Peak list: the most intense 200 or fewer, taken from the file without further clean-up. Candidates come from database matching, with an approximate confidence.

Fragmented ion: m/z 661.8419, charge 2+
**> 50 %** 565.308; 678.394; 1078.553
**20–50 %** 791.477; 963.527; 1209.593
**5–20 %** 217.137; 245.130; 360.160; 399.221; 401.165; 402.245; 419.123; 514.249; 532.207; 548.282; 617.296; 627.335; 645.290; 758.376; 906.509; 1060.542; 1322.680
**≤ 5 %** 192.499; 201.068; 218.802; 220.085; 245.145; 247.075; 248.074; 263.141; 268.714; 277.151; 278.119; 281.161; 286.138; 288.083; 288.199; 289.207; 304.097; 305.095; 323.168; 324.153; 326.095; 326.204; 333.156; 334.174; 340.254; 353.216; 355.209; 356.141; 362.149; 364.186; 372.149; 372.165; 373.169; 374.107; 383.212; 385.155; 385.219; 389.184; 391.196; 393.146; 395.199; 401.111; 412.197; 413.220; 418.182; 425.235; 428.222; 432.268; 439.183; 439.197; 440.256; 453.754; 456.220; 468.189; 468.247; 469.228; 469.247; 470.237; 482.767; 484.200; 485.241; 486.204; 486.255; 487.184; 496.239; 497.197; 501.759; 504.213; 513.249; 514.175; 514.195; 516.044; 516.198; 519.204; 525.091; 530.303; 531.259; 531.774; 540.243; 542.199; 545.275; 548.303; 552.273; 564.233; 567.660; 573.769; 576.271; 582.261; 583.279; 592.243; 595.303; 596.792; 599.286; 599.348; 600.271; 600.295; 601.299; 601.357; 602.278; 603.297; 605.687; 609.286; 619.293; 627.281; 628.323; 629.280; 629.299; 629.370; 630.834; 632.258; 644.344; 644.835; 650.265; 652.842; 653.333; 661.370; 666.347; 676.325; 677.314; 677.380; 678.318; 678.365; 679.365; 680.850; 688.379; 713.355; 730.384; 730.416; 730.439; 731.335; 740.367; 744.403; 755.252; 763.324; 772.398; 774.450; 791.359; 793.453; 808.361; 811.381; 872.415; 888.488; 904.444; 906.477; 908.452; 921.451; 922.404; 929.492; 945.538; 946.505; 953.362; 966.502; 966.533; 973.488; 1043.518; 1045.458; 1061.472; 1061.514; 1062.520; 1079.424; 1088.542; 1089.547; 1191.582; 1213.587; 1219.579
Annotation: a_2 (217.137), b_2 (245.130), int(MD) (247.075), int(GDL) (286.138), int(DGD) (288.083), y_2 (288.199), int(MDG) (304.097), b_3 (360.160), y_3-NH3 (385.219), int(IYN) (391.196), int(GDLI) (399.221), int(DGDL) (401.165), y_3 (402.245), int(MDGD) (419.123), y_7 2+ (453.754), a_5 (504.213), b_5-H2O (514.195), b_5 (532.207), y_4-NH3 (548.282), y_4 (565.308), y_10-NH3 2+ (596.792), a_6 (617.296), b_6-H2O (627.281), b_6 (645.290), parent-H2O 2+ (652.842), parent-NH3 2+ (653.333), y_5 (678.394), a_7 (730.384), b_7-H2O (740.367), b_7 (758.376), y_6-NH3 (774.450), y_6 (791.477), y_7-H2O (888.488), y_7 (906.509), y_8-NH3 (946.505), y_8 (963.527), y_9-H2O (1060.542), y_9-NH3 (1061.514), y_9-NH3 isotope (1062.520), y_9 (1078.553), y_10-H2O (1191.582), y_10 (1209.593), parent (1322.680)
Best match: LMDGDLIYNLR
Conf.: confident, 99%
PTMs: none
Formula: C58H95N15O18S
Theoretical neutral mass: 1321.6700 Da
Backbone bonds with an ion: 9 of 10
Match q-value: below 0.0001
Protein's organism: Flavobacterium johnsoniae
Order not fixed by the main ion series: L10-R11

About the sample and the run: Organism of origin: Flavobacterium johnsoniae. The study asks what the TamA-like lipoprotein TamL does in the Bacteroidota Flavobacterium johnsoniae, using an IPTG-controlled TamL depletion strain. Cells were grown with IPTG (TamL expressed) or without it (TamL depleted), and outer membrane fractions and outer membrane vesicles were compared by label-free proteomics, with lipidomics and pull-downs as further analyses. Recorded for this sample: medium: CYE medium. Proteins were subjected to digestion with trypsin. Instrument for these spectra: timsTOF Pro.